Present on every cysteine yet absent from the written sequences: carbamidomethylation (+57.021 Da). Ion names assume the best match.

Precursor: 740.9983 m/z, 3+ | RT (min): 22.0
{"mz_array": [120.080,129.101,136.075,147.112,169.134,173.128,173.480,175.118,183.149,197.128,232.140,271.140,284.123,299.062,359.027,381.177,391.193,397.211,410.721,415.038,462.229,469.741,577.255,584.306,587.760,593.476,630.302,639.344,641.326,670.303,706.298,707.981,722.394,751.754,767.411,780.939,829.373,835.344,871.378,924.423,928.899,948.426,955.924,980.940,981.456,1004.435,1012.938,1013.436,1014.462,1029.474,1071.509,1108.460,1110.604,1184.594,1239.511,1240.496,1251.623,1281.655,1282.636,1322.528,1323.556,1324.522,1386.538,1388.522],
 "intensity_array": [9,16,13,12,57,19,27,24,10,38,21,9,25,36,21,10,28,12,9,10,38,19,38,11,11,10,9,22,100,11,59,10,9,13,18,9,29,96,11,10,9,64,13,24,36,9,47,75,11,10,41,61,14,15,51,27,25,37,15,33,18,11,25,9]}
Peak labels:
* 175.118 = y1 +R
* 391.193 = y3 +SE
* 462.229 = y4 +A
* 577.255 = y5 +D
* 706.298 = y6 +E
* 835.344 = y7 +E
* 948.426 = y8 +L
* 1108.460 = y9 +C
* 1239.511 = y10 +M
* 1386.538 = y11 +M(ox)
* 871.378 = y13^2 +LK(gg)
* 928.899 = y14^2 +D
* 1012.938 = y16^2 +PA
* 707.981 = y17^3 +P
* 197.128 = b2 +VP
* 1322.528 = y11-CH4SO
* 980.940 = y16-CH4SO^2
* 1004.435 = y16-NH3^2
* 169.134 = a2
* 284.123 = int. PAD
* 381.177 = int. PPAD
* 639.344 = int. PADLK(gg)
* 1013.436 = y16^2 isotope
Peptide call: VPPADLK(gg)M(ox)MCLEEDASER (more likely than not, 75%) / VPPADLK(gg)MM(ox)CLEEDASER (less likely, 10%)
Same sequence; the site is what is uncertain.
Source protein: Solute carrier family 22 member 1 (Slc22a1, O08966) | Species: Mus musculus

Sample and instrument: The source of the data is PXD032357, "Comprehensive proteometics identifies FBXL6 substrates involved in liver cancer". This one is from Mus musculus. The sample: material: liver tissue; health: hepatocellular carcinoma. Cleaved with trypsin. Instrument used: Orbitrap Fusion. Fragmentation used: HCD.